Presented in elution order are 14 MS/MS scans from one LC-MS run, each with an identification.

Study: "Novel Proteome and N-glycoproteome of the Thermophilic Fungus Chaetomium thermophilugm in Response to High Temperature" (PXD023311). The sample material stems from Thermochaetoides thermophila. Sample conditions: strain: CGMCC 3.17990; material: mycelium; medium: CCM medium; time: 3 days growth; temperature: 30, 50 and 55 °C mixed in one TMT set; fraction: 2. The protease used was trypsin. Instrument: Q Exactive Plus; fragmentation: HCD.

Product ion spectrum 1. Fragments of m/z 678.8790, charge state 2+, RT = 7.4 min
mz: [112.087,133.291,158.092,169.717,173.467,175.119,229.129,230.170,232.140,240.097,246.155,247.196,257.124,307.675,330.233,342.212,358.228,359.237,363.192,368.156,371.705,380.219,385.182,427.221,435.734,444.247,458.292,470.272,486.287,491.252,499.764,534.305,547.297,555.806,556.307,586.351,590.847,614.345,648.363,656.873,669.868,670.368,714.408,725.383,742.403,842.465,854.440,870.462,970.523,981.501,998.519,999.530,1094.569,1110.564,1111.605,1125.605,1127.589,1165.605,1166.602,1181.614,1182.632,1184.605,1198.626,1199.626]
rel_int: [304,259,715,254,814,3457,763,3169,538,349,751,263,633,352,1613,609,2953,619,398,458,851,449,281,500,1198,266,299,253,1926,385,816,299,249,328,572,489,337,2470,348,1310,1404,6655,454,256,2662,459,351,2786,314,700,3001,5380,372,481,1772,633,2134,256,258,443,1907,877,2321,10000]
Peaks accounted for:
670.368: p-NH3++
999.530: y8
175.119: y1
230.170: intact tag
998.519: b6
358.228: b1
870.462: b5
742.403: b4
614.345: b3
486.287: b2
1182.632: b8
1111.605: b7
330.233: a1
669.868: p-H2O++
229.129: y2-NH3
246.155: y2
158.092: y1-NH3
981.501: b6-NH3
257.124: int QQ
359.237: y3
342.212: y3-NH3
586.351: a3
842.465: a5
714.408: a4
1094.569: b7-NH3
854.440: y7-NH3
970.523: a6
112.087: immonium R-NH3
458.292: a2
385.182: int QQQ
1166.602: b8-NH3 isotope
725.383: b4-NH3
1165.605: b8-NH3
470.272: y4-NH3
Interpretation: (+229.16)-QQQQQQLAR (near certain)
Modified residues: a TMT 6/10/11-plex tag on the N-terminus | Elemental formula: C53[13C]4H98N19[15N]O18 | Bonds covered: 8 of 8

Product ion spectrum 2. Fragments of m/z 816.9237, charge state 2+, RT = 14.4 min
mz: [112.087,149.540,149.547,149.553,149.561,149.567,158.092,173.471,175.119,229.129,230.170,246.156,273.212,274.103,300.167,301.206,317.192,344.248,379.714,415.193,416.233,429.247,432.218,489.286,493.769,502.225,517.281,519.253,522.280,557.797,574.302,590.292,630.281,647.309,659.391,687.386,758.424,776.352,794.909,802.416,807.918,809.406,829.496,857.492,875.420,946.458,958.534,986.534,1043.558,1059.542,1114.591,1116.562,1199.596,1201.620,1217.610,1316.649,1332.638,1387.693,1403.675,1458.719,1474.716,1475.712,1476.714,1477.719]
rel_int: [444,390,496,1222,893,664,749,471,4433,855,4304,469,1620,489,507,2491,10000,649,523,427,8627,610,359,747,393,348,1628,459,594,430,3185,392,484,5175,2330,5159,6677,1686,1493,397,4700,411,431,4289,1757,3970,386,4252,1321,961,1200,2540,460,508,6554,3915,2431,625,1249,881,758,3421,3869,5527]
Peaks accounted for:
317.192: y3
416.233: b2
758.424: b6
1217.610: y13
647.309: y7
687.386: b5
807.918: p-H2O++
175.119: y1
230.170: intact tag
857.492: b7
986.534: b8
946.458: y10
1316.649: b12
574.302: b4
1116.562: y12
301.206: b1
1332.638: y14
659.391: a5
875.420: y9
776.352: y8
517.281: b3
273.212: a1
1043.558: b9
1114.591: b10
1059.542: y11
1458.719: b14
229.129: y2-NH3
158.092: y1-NH3
489.286: a3
1387.693: b13
1201.620: b11
300.167: y3-NH3
274.103: int DTG
630.281: y7-NH3
246.156: y2
1199.596: y13-H2O
519.253: y5
112.087: immonium R-NH3
829.496: a7
415.193: y4-NH3
590.292: y6
958.534: a8
432.218: y4
502.225: y5-NH3
Interpretation: (+229.16)-ADTGIAVEGASDAAR (near certain)
Modified residues: a TMT 6/10/11-plex tag on the N-terminus | Elemental formula: C64[13C]4H114N19[15N]O26 | Bonds covered: 14 of 14

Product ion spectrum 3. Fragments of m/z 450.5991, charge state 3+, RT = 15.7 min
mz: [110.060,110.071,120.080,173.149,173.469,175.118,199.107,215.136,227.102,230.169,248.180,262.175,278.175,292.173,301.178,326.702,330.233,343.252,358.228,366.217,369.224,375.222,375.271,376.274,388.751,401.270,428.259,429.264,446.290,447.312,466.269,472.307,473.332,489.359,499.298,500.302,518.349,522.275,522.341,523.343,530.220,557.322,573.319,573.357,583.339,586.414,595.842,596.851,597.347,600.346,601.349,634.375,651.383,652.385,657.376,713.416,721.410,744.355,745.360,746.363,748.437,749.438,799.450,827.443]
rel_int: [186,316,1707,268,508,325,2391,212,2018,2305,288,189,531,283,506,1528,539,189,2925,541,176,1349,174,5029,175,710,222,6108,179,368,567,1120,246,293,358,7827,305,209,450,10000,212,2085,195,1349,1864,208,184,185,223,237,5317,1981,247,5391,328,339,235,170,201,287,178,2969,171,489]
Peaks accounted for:
523.343: y2
500.302: b3
429.264: b2
652.385: y3
601.349: b4
376.274: y1
749.438: y4
358.228: b1
199.107: int TP
230.169: intact tag
227.102: int PE
634.375: y3-H2O
583.339: b4-H2O
120.080: immonium F
375.222: y4++
573.357: a4
472.307: a3
401.270: a2
366.217: y4-H2O++
330.233: a1
827.443: b6
262.175: y2++
799.450: a6
Interpretation: (+229.16)-QAATPEFK(+229.16) (near certain)
Modified residues: a TMT 6/10/11-plex tag on the N-terminus and a TMT 6/10/11-plex tag on K8 | Elemental formula: C56[13C]8H102N12[15N]2O17 | Bonds covered: 7 of 7

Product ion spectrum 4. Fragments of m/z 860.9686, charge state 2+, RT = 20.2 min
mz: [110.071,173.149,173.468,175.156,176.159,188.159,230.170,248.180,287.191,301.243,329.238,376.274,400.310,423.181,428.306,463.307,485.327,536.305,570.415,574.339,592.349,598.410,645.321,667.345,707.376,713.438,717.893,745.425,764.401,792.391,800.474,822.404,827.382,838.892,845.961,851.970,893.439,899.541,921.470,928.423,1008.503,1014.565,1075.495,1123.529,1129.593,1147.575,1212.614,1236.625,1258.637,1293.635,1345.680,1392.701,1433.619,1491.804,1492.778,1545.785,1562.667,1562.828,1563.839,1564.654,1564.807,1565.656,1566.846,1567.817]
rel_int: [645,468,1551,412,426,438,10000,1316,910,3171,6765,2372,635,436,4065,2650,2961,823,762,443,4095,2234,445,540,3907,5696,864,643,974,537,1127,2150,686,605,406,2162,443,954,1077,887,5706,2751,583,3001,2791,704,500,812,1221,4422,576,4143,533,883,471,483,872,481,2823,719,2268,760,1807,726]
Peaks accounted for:
230.170: intact tag
329.238: b1
1008.503: y7
713.438: b5
1293.635: y10
1392.701: y11
592.349: y3
428.306: b2
707.376: y4
301.243: a1
1123.529: y8
485.327: b3
1129.593: b9
1014.565: b8
463.307: y2
376.274: y1
598.410: b4
851.970: p-H2O++
822.404: y5
1258.637: b10
800.474: b6
921.470: y6
899.541: b7
570.415: a4
400.310: a2
574.339: y3-H2O
Interpretation: (+229.16)-VVGIDSVDDESK(+229.16) (near certain)
Modified residues: a TMT 6/10/11-plex tag on the N-terminus and a TMT 6/10/11-plex tag on K12 | Elemental formula: C68[13C]8H127N15[15N]2O27 | Bonds covered: 11 of 11
Apparently also in the isolation window: (+229.16)-GPTC(+57.02)FTC(+57.02)MC(+57.02)K(+229.16), 2+, precursor 860.40. Ions: y2 536.305, b4 645.321, y3 667.345, b5 792.391, b6 893.439, y5 928.423, y6 1075.495, y9 1433.619

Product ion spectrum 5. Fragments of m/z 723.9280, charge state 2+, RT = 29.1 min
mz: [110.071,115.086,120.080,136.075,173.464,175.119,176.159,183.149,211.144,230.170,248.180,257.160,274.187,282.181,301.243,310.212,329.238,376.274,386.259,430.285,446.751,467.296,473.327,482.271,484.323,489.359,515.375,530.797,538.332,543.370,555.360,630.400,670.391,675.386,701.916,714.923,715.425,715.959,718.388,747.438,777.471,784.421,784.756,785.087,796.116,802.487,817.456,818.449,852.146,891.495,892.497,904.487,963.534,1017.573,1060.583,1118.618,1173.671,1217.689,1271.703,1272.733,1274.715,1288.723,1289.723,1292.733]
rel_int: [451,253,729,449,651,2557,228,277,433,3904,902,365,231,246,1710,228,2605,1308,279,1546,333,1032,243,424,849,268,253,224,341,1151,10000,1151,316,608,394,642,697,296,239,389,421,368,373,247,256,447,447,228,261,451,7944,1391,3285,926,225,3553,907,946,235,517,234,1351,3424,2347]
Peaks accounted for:
555.360: y5
892.497: b6
230.170: intact tag
1118.618: y10
963.534: b7
329.238: b1
175.119: y1
301.243: a1
430.285: b2
904.487: y8
543.370: b3
630.400: b4
467.296: y4-NH3
1017.573: y9
1173.671: b9
484.323: y4
120.080: immonium F
715.425: p-H2O++ isotope
714.923: p-H2O++
1272.733: b10
817.456: y7
211.144: int PL
777.471: b5
257.160: y2-NH3
538.332: y5-NH3
670.391: y6
183.149: int PL-CO
515.375: a3
282.181: int APL
274.187: y2
310.212: int PLV
1060.583: b8
Interpretation: (+229.16)-VTLSFDAPLVR (near certain)
Modified residues: a TMT 6/10/11-plex tag on the N-terminus | Elemental formula: C64[13C]4H112N15[15N]O18 | Bonds covered: 10 of 10

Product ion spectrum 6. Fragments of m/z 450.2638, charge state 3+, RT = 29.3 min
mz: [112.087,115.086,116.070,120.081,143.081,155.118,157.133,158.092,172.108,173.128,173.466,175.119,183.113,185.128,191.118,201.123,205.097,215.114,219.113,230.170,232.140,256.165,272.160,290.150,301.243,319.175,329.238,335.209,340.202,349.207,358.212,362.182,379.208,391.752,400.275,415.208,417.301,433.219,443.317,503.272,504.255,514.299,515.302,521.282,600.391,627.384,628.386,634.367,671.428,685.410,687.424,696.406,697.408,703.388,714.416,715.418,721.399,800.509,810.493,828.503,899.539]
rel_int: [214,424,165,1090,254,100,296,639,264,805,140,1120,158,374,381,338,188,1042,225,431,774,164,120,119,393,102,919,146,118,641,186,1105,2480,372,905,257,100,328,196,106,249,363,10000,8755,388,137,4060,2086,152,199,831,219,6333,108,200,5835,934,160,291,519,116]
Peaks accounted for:
515.302: b3
521.282: y5
697.408: b5-H2O
715.418: b5
628.386: b4
379.208: y3
634.367: y6
175.119: y1
362.182: y3-NH3
120.081: immonium F
215.114: y2-NH3
721.399: y7
329.238: b1
400.275: b2
687.424: a5
173.128: int LS-CO
232.140: y2
158.092: y1-NH3
828.503: b6
230.170: intact tag
115.086: int AA-CO
301.243: a1
600.391: a4
191.118: int AF-CO
185.128: int LA
201.123: int LS
433.219: y4-NH3
157.133: int LA-CO
810.493: b6-H2O
143.081: int AA
504.255: y5-NH3
219.113: int AF
112.087: immonium R-NH3
205.097: int FG
256.165: int LAA
800.509: a6
183.113: int LS-H2O
272.160: int SLA
290.150: int AAF
899.539: b7
703.388: y7-H2O
Interpretation: (+229.16)-VADLSLAAFGR (near certain)
Modified residues: a TMT 6/10/11-plex tag on the N-terminus | Elemental formula: C58[13C]4H102N15[15N]O17 | Bonds covered: 10 of 10

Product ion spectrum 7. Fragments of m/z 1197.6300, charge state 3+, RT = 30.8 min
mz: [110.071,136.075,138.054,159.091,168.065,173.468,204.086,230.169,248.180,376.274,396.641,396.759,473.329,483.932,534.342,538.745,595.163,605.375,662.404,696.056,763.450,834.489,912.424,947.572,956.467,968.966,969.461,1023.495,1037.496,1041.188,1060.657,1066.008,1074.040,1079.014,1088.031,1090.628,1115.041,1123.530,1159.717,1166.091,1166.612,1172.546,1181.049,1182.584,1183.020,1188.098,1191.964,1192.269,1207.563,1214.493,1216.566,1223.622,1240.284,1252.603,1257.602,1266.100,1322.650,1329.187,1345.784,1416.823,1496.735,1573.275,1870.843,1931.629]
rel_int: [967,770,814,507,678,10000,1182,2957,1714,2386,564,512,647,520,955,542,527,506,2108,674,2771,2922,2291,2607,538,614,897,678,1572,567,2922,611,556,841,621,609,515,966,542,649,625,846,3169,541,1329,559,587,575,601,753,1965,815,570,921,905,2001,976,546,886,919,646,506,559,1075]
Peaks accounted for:
1181.049: b18++
230.169: intact tag
834.489: y7
1060.657: y9
763.450: y6
947.572: y8
376.274: y1
912.424: b13++
662.404: y5
1266.100: b20++
1216.566: b19++
1037.496: b15++
1322.650: b21++
110.071: immonium H
1123.530: b17++
534.342: y3
1416.823: y13
1257.602: b20-NH3++
969.461: b14++ isotope
1345.784: y12
1172.546: b18-NH3++
1079.014: b16-H2O++
1223.622: b8
136.075: immonium Y
1496.735: b10
1088.031: b16++
968.966: b14++
1207.563: b19-H2O++
1159.717: y10
159.091: immonium W
605.375: y4
Interpretation: (+229.16)-RPFEYATEWSPDDIHTADAVILATGASAK(+229.16) (very likely)
Modified residues: a TMT 6/10/11-plex tag on the N-terminus and a TMT 6/10/11-plex tag on K29 | Elemental formula: C156[13C]8H250N38[15N]2O50 | Bonds covered: 17 of 28

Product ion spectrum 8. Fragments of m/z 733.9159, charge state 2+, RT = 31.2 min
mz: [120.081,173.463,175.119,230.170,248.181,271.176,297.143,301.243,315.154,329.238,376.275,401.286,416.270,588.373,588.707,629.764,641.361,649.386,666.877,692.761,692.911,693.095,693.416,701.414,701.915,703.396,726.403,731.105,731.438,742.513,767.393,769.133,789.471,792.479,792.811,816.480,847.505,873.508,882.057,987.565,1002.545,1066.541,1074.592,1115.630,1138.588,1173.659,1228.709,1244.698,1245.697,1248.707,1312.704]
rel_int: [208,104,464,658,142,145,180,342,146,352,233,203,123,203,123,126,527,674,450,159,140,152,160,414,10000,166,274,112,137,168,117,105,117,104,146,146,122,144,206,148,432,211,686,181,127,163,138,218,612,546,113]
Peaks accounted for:
701.915: p-CH4SO++
1074.592: y10-CH4SO
230.170: intact tag
175.119: y1
1002.545: b8-CH4SO
329.238: b1
301.243: a1
1066.541: b8
120.081: immonium F
401.286: y3
1115.630: b9-CH4SO
703.396: b5-CH4SO
987.565: y9-CH4SO
816.480: b6-CH4SO
271.176: y2-NH3
1228.709: b10-CH4SO
1138.588: y10
416.270: b2
847.505: y7
767.393: b5
Interpretation: (+229.16)-VSGM(+15.99)FLGEILR (very likely)
Modified residues: a TMT 6/10/11-plex tag on the N-terminus and oxidation on M4 | Elemental formula: C63[13C]4H112N15[15N]O18S | Bonds covered: 6 of 10

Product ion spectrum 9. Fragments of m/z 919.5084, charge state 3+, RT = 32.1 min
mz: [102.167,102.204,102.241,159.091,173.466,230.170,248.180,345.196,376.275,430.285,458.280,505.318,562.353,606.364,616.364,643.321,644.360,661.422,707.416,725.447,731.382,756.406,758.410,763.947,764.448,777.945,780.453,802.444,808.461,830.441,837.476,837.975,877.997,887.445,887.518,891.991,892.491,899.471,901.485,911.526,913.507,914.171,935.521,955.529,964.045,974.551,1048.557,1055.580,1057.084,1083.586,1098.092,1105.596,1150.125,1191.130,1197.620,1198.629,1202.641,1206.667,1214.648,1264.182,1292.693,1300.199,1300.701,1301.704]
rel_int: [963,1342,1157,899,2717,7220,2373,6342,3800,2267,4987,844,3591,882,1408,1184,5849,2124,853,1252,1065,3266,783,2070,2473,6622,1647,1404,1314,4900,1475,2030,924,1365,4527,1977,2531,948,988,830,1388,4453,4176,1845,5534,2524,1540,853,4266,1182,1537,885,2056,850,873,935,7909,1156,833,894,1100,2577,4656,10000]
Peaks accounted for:
1202.641: y8
230.170: intact tag
777.945: b9++
345.196: b1
644.360: b3
964.045: y13++
458.280: b2
830.441: b4
887.518: y5
1057.084: y14++
376.275: y1
562.353: y2
892.491: b11++ isotope
974.551: y6
430.285: a2
661.422: y3
1150.125: y15++
837.975: y10++ isotope
891.991: b11++
955.529: y13-NH3++
780.453: y9++
1048.557: b14++
1098.092: b15++
837.476: y10++
616.364: a3
802.444: a4
913.507: p-H2O+++
1083.586: b7
1206.667: y16++
1198.629: b8 isotope
877.997: y11-H2O++
159.091: immonium W
1105.596: y7
1197.620: b8
1055.580: a7
1191.130: b16++
Interpretation: (+229.16)-DIWWGPVNK(+229.16)PMSPEVWK(+229.16) (near certain)
Modified residues: a TMT 6/10/11-plex tag on the N-terminus, a TMT 6/10/11-plex tag on K9 and a TMT 6/10/11-plex tag on K17 | Elemental formula: C123[13C]12H201N26[15N]3O30S | Bonds covered: 13 of 16

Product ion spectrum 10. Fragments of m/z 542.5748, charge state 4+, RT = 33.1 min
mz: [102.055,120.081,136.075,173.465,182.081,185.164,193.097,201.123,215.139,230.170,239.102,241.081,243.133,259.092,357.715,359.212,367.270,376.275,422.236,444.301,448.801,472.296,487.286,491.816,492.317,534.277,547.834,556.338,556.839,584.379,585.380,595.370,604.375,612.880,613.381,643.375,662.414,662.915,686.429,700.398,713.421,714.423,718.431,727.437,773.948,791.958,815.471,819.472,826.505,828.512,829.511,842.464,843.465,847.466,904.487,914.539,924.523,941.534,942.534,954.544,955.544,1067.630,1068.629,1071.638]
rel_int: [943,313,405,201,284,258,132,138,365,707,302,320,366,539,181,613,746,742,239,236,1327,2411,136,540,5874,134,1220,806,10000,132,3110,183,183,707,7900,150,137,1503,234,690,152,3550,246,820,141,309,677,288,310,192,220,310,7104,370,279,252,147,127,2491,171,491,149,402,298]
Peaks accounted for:
556.839: y5++
613.381: y6++
843.465: b5
492.317: y4++
714.423: b4
585.380: b3
942.534: b6
472.296: b2
662.915: y7++
448.801: y3++
547.834: y5-H2O++
102.055: immonium E
727.437: y8++
367.270: y2++
376.275: y1
230.170: intact tag
815.471: a5
359.212: b1
259.092: int EE
136.075: immonium Y
243.133: int IE
215.139: int IE-CO
241.081: int EE-H2O
791.958: y9++
914.539: a6
718.431: y8-H2O++
444.301: a2
686.429: a4
604.375: y6-H2O++
924.523: b6-H2O
Interpretation: (+229.16)-ELIEEVIESYK(+229.16)K(+229.16) (near certain)
Modified residues: a TMT 6/10/11-plex tag on the N-terminus, a TMT 6/10/11-plex tag on K11 and a TMT 6/10/11-plex tag on K12 | Elemental formula: C91[13C]12H170N17[15N]3O29 | Bonds covered: 11 of 11

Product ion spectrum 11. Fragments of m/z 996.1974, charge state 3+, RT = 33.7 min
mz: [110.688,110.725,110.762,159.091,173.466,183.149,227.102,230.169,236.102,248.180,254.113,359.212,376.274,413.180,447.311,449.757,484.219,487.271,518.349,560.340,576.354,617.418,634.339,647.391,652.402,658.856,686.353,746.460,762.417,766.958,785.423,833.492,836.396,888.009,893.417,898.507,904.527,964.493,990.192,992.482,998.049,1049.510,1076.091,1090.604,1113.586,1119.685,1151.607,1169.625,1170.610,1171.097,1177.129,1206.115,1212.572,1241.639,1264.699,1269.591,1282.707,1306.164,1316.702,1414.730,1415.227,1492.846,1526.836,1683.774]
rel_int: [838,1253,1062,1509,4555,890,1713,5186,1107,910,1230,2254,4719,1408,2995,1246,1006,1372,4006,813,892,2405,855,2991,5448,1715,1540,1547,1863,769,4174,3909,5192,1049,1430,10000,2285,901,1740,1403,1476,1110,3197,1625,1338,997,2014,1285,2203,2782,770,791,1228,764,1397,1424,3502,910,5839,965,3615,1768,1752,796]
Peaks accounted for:
652.402: y8++
836.396: b5
230.169: intact tag
376.274: y1
1076.091: y16++
647.391: y4
359.212: b1
762.417: y5
990.192: p-H2O+++
159.091: immonium W
998.049: y14++
893.417: b6
1269.591: b10
992.482: b7
487.271: b2
1212.572: b9
1049.510: b8
888.009: y12++
1119.685: y6
1306.164: b20++
964.493: a7
576.354: y3
634.339: b3
560.340: y6++
1683.774: b13
1206.115: b18++
1177.129: y18++
1241.639: b19++
Interpretation: (+229.16)-EQFSDGVGYGWIDALK(+229.16)DAAEK(+229.16) (near certain)
Modified residues: a TMT 6/10/11-plex tag on the N-terminus, a TMT 6/10/11-plex tag on K16 and a TMT 6/10/11-plex tag on K21 | Elemental formula: C127[13C]12H211N28[15N]3O41 | Bonds covered: 16 of 20

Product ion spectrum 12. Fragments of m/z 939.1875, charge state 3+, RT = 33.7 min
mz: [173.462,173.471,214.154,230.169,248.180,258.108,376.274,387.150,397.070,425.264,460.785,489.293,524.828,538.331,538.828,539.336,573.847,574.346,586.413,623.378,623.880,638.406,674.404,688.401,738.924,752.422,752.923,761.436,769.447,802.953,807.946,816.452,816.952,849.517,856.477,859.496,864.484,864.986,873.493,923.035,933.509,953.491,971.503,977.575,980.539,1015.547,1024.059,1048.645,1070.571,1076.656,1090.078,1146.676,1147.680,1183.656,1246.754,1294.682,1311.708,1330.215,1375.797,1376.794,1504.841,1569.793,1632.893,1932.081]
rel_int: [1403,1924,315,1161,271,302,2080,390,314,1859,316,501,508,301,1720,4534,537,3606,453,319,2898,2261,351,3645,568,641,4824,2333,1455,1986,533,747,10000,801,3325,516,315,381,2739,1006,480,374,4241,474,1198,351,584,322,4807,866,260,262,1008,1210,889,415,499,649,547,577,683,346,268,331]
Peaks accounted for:
816.952: b11++
752.923: b10++
1070.571: y7
539.336: y2
971.503: y6
688.401: b9++
574.346: b7++
856.477: y5
623.880: b8++
873.493: b12++
638.406: y3
376.274: y1
425.264: b3++
538.828: b6++
769.447: y4
1183.656: y8
980.539: b14++
230.169: intact tag
1147.680: b7
923.035: b13++
1246.754: b8
1076.656: b6
849.517: b3
1504.841: b10
752.422: y4-NH3
1024.059: b15++
1376.794: b9 isotope
1375.797: b9
807.946: b11-H2O++
489.293: b5++
1311.708: y9
933.509: p-NH3+++
977.575: b5
1294.682: y9-NH3
387.150: int EEQ
864.986: b12-NH3++
953.491: y6-H2O
1015.547: b15-NH3++
1569.793: y11
460.785: b4++
864.484: b12-H2O++
258.108: int EQ
1632.893: b11
Interpretation: (+229.16)-FK(+229.16)DAGVAVEEQIVDSMVYK(+229.16) (near certain)
Modified residues: a TMT 6/10/11-plex tag on the N-terminus, a TMT 6/10/11-plex tag on K2 and a TMT 6/10/11-plex tag on K19 | Elemental formula: C119[13C]12H210N25[15N]3O37S | Bonds covered: 16 of 18

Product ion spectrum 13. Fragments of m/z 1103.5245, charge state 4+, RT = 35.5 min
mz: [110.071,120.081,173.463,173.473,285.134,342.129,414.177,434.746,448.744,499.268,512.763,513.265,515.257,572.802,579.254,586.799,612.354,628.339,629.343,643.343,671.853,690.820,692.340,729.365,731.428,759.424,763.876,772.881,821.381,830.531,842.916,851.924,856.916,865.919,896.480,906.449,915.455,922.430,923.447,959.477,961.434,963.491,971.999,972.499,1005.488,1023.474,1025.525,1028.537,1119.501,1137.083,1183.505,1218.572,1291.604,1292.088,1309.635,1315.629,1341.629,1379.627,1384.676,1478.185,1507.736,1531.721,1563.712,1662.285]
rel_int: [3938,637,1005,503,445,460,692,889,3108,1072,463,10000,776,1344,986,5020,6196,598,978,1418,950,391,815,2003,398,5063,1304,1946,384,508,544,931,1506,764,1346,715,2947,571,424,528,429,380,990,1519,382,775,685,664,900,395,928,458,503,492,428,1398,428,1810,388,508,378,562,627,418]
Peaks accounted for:
513.265: b7++
612.354: b4
759.424: b5
586.799: b8++
110.071: immonium H
448.744: b6++
915.455: b14++
729.365: b11++
772.881: b12++
1379.627: y12
972.499: b15++ isotope
856.916: b13-H2O++
643.343: b9++
1315.629: y12-CH4SO
896.480: b6
763.876: b12-H2O++
971.999: b15++
579.254: y5
671.853: b10++
1183.505: y10
1119.501: y10-CH4SO
692.340: y6
515.257: y5-CH4SO
1023.474: y9
865.919: b13++
906.449: b14-H2O++
414.177: int FHE
1025.525: b7
1028.537: b16++
120.081: immonium F
1563.712: y27++
628.339: y6-CH4SO
922.430: y8
959.477: y9-CH4SO
1291.604: y22++
342.129: int PED
1218.572: y11-CH4SO
285.134: int FH
923.447: b22+++
731.428: a5
1384.676: b22++
821.381: y7
1507.736: b24-H2O++
Interpretation: (+229.16)-GPIDFHEFIGDSWVILFSHPEDYTPVC(+57.02)TTELGEM(+15.99)AR (near certain)
Modified residues: a TMT 6/10/11-plex tag on the N-terminus, carbamidomethylation on C27 and oxidation on M34 | Elemental formula: C197[13C]4H293N46[15N]O61S2 | Bonds covered: 21 of 35

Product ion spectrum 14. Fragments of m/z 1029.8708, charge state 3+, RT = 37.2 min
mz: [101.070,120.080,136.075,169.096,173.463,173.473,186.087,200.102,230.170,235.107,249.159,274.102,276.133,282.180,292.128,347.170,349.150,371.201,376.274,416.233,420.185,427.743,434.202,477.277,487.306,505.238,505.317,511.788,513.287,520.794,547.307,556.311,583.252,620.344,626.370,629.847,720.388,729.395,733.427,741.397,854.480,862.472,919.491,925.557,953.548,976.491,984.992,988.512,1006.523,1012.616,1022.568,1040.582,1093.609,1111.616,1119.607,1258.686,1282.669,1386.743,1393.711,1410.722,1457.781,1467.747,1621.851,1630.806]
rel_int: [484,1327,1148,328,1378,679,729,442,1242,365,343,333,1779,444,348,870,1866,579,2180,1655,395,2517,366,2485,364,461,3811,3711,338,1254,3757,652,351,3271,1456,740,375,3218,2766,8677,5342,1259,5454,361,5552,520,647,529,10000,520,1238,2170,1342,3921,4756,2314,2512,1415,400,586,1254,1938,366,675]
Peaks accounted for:
1006.523: y7
741.397: b5
953.548: b7
919.491: y6
854.480: b6
1119.607: y8
1111.616: b9
505.317: y2
620.344: y3
733.427: y4
1282.669: y9
1258.686: b10
376.274: y1
1040.582: b8
1467.747: y11
349.150: int YGQ
276.133: int FQ
416.233: b2
626.370: b4
1386.743: b11
1093.609: b9-H2O
120.080: immonium F
862.472: y5
1457.781: b12
230.170: intact tag
1022.568: b8-H2O
136.075: immonium Y
347.170: int AFQ
186.087: int GQ
1630.806: y12
1410.722: y10
988.512: y7-H2O
101.070: immonium Q
200.102: int QA
1393.711: y10-NH3
420.185: int QAYG
434.202: int SAFQ
235.107: int AY
487.306: y2-H2O
925.557: a7
292.128: int QY
513.287: b3
274.102: int SGE
Interpretation: (+229.16)-GEPIDIVSAFQAYGQYISGEIDEK(+229.16) (near certain)
Modified residues: a TMT 6/10/11-plex tag on the N-terminus and a TMT 6/10/11-plex tag on K24 | Elemental formula: C134[13C]8H217N29[15N]2O45 | Bonds covered: 22 of 23